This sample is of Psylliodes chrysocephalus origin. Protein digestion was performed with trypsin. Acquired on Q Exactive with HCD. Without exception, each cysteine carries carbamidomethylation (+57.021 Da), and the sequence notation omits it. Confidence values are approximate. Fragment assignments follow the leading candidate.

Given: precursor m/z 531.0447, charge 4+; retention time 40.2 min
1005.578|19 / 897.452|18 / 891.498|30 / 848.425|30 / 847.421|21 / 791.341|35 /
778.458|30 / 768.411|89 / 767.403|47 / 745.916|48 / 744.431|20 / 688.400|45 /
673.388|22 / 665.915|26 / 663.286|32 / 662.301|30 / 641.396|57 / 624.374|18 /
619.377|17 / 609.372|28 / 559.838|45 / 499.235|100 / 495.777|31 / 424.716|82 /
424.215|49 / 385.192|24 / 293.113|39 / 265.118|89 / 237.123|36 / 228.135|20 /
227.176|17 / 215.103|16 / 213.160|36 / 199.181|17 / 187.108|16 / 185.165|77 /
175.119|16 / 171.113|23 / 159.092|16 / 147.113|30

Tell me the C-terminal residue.
Lysine, symbol K.

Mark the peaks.
- 147.113: y1
- 641.396: y6
- 778.458: y7
- 1005.578: y9
- 559.838: y10 2+
- 609.372: y11 2+
- 665.915: y12 2+
- 385.192: b3
- 499.235: b4
- 662.301: b5
- 791.341: b6
- 624.374: y6-NH3

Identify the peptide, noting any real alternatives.
RNNNYELVLNIHPGQIVK - confident, 99%

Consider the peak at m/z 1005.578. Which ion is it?
You are looking at y9 at m/z 1005.578, which corresponds to the last 9 residues (NIHPGQIVK), charge 1+.

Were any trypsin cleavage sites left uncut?
Yes, 1: after R1.

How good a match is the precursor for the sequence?
Theoretical m/z 531.0445; mass error +0.3 ppm.

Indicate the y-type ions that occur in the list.
y1, y6, y7, y9, y10, y11 and y12.